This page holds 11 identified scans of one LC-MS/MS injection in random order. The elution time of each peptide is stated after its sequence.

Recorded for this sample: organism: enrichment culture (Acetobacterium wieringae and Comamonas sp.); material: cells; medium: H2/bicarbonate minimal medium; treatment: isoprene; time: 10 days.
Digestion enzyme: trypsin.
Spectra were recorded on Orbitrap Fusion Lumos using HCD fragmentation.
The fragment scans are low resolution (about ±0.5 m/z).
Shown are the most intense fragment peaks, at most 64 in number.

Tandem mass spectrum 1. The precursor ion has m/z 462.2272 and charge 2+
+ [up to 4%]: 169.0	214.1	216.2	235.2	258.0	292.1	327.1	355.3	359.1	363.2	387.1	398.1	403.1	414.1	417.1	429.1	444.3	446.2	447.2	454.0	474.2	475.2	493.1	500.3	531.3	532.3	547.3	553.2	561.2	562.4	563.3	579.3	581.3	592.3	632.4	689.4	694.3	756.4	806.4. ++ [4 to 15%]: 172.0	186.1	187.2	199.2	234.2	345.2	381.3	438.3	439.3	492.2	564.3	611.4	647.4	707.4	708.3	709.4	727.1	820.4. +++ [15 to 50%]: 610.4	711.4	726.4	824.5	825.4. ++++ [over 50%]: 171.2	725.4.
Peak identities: y2 +SK 234.2; y3 +F 381.3; y4 +G 438.3; y6 +GD 610.4; y7 +D 725.4; y8 +V 824.5; b2 +VV 199.2; y2-H2O 216.2; y6-H2O 592.3; y7-H2O 707.4; y8-H2O 806.4; a2 171.2; y4 isotope 439.3; y6 isotope 611.4; y7 isotope 726.4; y8 isotope 825.4
Candidates, best first: {"VVDGDGFSK": 0.99}
Elution time: 24.9 minutes

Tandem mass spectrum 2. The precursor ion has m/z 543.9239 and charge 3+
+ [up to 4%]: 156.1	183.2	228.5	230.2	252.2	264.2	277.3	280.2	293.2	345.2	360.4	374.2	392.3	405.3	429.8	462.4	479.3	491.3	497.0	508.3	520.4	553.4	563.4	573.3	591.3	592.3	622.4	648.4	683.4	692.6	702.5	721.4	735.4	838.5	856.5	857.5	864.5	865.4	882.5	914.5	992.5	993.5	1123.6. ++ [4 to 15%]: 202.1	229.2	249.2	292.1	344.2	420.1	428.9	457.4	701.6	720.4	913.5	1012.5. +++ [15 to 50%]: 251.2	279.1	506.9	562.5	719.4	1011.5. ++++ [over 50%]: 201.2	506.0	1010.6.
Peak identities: y5 491.3; y6 +M 622.4; y7 +P 719.4; y8 +H 856.5; y8++ 428.9; y9 +G 913.5; y9++ 457.4; y10 +P 1010.6; y10++ 506.0; y11 +I 1123.6; y11++ 562.5; y13++ +DY 701.6; b2 +DI 229.2; b3 +D 344.2; y10-H2O 992.5; y10-H2O++ 497.0; a2 201.2; y7 isotope 720.4; y8 isotope 857.5; y9 isotope 914.5; y10-H2O isotope 993.5; y10 isotope 1011.5
Candidates, best first: {"DIDYIPGHPMAGSEK": 0.99}
Elution time: 30.4 minutes

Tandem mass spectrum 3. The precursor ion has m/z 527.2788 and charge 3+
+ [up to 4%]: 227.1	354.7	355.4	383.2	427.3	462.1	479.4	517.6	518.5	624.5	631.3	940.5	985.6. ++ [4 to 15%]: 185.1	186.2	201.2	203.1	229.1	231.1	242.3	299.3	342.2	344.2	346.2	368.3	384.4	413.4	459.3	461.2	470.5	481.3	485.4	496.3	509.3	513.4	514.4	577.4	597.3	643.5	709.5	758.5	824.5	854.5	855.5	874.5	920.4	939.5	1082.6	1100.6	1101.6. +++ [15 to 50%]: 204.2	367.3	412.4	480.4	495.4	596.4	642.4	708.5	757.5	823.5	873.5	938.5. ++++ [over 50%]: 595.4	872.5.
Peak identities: y2 +GK 204.2; y3 +Y 367.3; y4 +L 480.4; y5 +D 595.4; y6 +L 708.5; y7 +D 823.5; y8 +D 938.5; b2 +KL 242.3; b3 +G 299.3; b4 +L 412.4; b5 +T 513.4; b6 +E 642.4; b7 +D 757.5; b8 +D 872.5; b9 +L 985.6; b10 +D 1100.6; y2-H2O 186.2; y5-H2O 577.4; b5-H2O 495.4; b6-H2O 624.5; b8-H2O 854.5; b10-H2O 1082.6; a4 384.4; y3 isotope 368.3; b4 isotope 413.4; y4 isotope 481.3; b5 isotope 514.4; y5 isotope 596.4; b6 isotope 643.5; y6 isotope 709.5; b7 isotope 758.5; y7 isotope 824.5; b8-H2O isotope 855.5; b8 isotope 873.5; y8 isotope 939.5; b10 isotope 1101.6
Candidates, best first: {"KLGLTEDDLDLYGK": 0.99}
Elution time: 33.5 minutes

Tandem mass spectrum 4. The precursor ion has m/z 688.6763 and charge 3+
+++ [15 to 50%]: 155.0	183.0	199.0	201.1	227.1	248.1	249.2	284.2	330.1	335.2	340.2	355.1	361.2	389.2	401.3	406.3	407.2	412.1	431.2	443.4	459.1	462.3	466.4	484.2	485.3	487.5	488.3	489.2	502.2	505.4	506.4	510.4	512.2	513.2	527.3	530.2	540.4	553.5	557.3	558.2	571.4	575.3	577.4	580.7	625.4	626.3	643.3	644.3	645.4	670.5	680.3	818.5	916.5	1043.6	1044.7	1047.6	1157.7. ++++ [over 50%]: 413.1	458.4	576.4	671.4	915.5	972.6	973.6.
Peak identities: y2 +TK 248.1; y3 +S 335.2; y4 +A 406.3; y5 +V 505.4; y6 +A 576.4; y8 +EI 818.5; y9 +P 915.5; y9++ 458.4; y10 +G 972.6; y11 +A 1043.6; y12 +N 1157.7; b2 +EA 201.1; b4 +DD 431.2; b5 +V 530.2; b6 +I 643.3; b11++ 575.3; y4-NH3 389.2; b2-H2O 183.0; b4-H2O 413.1; a5 502.2; y4 isotope 407.2; y5 isotope 506.4; y6 isotope 577.4; y9 isotope 916.5; y10 isotope 973.6; y11 isotope 1044.7
Candidates, best first: {"EADDVIYTNAGPEIAVASTK": 0.99}
Elution time: 34.0 minutes

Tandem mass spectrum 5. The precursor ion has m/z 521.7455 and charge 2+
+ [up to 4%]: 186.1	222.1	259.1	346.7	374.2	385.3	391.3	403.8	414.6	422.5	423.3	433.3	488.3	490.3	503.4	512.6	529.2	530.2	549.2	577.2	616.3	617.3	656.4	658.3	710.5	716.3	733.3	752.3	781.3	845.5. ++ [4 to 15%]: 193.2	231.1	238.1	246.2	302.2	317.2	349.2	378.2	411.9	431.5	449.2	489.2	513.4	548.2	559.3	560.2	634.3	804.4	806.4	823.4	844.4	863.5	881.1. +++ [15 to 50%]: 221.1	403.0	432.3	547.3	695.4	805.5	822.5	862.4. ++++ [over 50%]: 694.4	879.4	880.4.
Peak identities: y2 +VK 246.2; y3 +A 317.2; y4 +D 432.3; y5 +D 547.3; y6 +F 694.4; y7 +Q 822.5; y8 +G 879.4; b2 +YG 221.1; b3 +Q 349.2; y5-H2O 529.2; y7-H2O 804.4; y7-NH3 805.5; y7-H2O++ 403.0; y8-NH3 862.4; a2 193.2; y4 isotope 433.3; y5 isotope 548.2; y6 isotope 695.4; y7-NH3 isotope 806.4; y7 isotope 823.4; y8-NH3 isotope 863.5; y8 isotope 880.4
Candidates, best first: {"YGQFDDAVK": 0.99}
Elution time: 27.7 minutes

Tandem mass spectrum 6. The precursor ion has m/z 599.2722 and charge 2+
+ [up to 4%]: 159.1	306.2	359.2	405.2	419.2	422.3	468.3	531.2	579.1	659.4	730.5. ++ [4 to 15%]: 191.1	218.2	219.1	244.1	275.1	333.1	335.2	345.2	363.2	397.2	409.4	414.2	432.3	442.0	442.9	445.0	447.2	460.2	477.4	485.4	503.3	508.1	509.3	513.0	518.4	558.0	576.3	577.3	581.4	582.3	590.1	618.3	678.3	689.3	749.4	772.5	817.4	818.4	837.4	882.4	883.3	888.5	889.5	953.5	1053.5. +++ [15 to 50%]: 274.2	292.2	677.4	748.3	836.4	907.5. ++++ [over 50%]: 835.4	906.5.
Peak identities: y2 +AK 218.2; y3 +D 333.1; y4 +N 447.2; y5 +E 576.3; y6 +T 677.4; y7 +A 748.3; y8 +S 835.4; y9 +A 906.5; y10 +F 1053.5; b3 +GSF 292.2; b4 +A 363.2; y6-H2O 659.4; y7-H2O 730.5; y8-H2O 817.4; y9-H2O 888.5; b3-H2O 274.2; b4-H2O 345.2; b5-H2O 432.3; b6-H2O 503.3; a4 335.2; a5 422.3; precursor-H2O++ 590.1; y5 isotope 577.3; y6 isotope 678.3; y7 isotope 749.4; y8 isotope 836.4; y9 isotope 907.5
Candidates, best first: {"GSFASATENDAK": 0.99}
Elution time: 24.3 minutes

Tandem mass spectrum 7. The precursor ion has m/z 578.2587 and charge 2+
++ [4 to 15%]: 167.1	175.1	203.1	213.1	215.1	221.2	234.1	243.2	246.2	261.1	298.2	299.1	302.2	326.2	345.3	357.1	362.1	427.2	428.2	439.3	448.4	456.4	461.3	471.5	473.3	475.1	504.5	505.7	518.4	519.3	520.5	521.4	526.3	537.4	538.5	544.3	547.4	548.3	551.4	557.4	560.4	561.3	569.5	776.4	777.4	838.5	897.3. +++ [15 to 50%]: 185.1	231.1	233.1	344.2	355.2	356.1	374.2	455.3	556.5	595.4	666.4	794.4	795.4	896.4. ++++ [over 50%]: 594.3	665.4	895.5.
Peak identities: y1 +R 175.1; y2 +A 246.2; y3 +Q 374.2; y4 +Y 537.4; y5 +G 594.3; y6 +A 665.4; y7 +E 794.4; y8 +T 895.5; y8++ 448.4; b2 +EM 261.1; b3 +T 362.1; y4-H2O 519.3; y7-H2O 776.4; b2-H2O 243.2; b3-H2O 344.2; b4-H2O 473.3; b5-H2O 544.3; a2 233.1; precursor-H2O++ 569.5; y5 isotope 595.4; y6 isotope 666.4; y7 isotope 795.4; y8 isotope 896.4
Candidates, best first: {"EMTEAGYQAR": 0.99}
Elution time: 24.2 minutes

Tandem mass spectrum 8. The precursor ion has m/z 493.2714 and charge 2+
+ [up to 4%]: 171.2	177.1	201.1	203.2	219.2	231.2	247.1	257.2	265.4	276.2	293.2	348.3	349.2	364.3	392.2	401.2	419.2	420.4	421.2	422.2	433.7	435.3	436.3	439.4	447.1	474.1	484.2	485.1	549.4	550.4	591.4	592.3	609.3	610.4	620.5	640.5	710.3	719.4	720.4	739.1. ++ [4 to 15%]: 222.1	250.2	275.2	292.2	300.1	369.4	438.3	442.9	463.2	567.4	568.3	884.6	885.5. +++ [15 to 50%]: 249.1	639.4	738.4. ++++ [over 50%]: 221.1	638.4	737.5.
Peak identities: y2 +KK 275.2; y3 +Y 438.3; y4 +E 567.4; y5 +A 638.4; y6 +V 737.5; y6++ 369.4; y7 +F 884.6; y7++ 442.9; b2 +TF 249.1; b3 +V 348.3; b4 +A 419.2; y2-H2O 257.2; y3-NH3 421.2; y4-H2O 549.4; y5-H2O 620.5; y6-H2O 719.4; a2 221.1; y3 isotope 439.4; y5 isotope 639.4; y6 isotope 738.4; y7 isotope 885.5
Candidates, best first: {"TFVAEYKK": 0.99}
Elution time: 25.2 minutes

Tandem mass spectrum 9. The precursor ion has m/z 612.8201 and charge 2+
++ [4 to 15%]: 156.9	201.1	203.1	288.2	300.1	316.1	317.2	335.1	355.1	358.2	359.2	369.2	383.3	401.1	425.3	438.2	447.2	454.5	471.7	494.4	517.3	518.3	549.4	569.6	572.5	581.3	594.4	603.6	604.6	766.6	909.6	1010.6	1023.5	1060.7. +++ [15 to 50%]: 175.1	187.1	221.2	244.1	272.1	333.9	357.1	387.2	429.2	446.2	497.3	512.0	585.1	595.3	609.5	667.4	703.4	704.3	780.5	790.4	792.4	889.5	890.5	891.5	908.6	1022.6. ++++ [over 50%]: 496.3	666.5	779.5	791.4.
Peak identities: y2 +IR 288.2; y3 +A 359.2; y4 +H 496.3; y5 +I 609.5; y6 +G 666.5; y6++ 333.9; y7 +L 779.5; y8 +E 908.6; y9 +N 1022.6; y9++ 512.0; y10++ +D 569.6; b2 +SD 203.1; b3 +N 317.2; b4 +E 446.2; b3-NH3 300.1; b4-NH3 429.2; y1 or a2 175.1; b4 isotope 447.2; y4 isotope 497.3; y6 isotope 667.4; y7 isotope 780.5; y8 isotope 909.6; y9 isotope 1023.5
Candidates, best first: {"SDNELGIHAIR": 0.99}
Elution time: 28.8 minutes

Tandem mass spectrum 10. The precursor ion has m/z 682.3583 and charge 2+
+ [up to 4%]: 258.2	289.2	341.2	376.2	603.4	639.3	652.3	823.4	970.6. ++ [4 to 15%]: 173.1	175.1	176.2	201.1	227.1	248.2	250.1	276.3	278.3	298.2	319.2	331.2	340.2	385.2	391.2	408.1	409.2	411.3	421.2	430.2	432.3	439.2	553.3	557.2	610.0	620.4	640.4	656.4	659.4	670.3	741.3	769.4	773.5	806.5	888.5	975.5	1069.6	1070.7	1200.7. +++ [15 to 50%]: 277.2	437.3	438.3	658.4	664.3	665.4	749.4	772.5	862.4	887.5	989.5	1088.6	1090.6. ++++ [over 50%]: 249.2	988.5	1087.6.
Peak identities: y2 +TK 248.2; y3 +A 319.2; y4 +I 432.3; y6 +PE 658.4; y7 +N 772.5; y8 +D 887.5; y9 +T 988.5; y10 +V 1087.6; b2 +YI 277.2; b3 +V 376.2; y6-H2O 640.4; y9-H2O 970.6; y10-H2O 1069.6; a2 249.2; y6 isotope 659.4; y7 isotope 773.5; y8 isotope 888.5; y9 isotope 989.5; y10 isotope 1088.6
Candidates, best first: {"YIVTDNPEIATK": 0.99}
Elution time: 30.0 minutes

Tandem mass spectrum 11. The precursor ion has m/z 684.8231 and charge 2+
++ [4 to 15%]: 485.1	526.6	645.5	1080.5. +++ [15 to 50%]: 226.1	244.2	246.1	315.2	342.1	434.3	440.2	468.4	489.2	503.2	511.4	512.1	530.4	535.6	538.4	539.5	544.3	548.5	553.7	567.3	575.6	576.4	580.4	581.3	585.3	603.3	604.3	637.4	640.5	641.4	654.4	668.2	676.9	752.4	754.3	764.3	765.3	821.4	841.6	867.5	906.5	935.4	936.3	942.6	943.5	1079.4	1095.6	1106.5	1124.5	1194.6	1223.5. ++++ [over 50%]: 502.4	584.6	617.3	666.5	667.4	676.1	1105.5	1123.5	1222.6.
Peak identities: y2 +VK 246.1; y4 +ST 434.3; y5 +N 548.5; y7 +FG 752.4; y8 +D 867.5; b4 502.4; b5 +D 617.3; b6 +F 764.3; b7 +G 821.4; b8 +N 935.4; b8++ 468.4; b10 +ST 1123.5; b11 +V 1222.6; precursor-H2O++ 676.1; b4 isotope 503.2; b6 isotope 765.3; b10 isotope 1124.5; b11 isotope 1223.5
Candidates, best first: {"RETDDFGNSTVK": 0.99}
Elution time: 24.0 minutes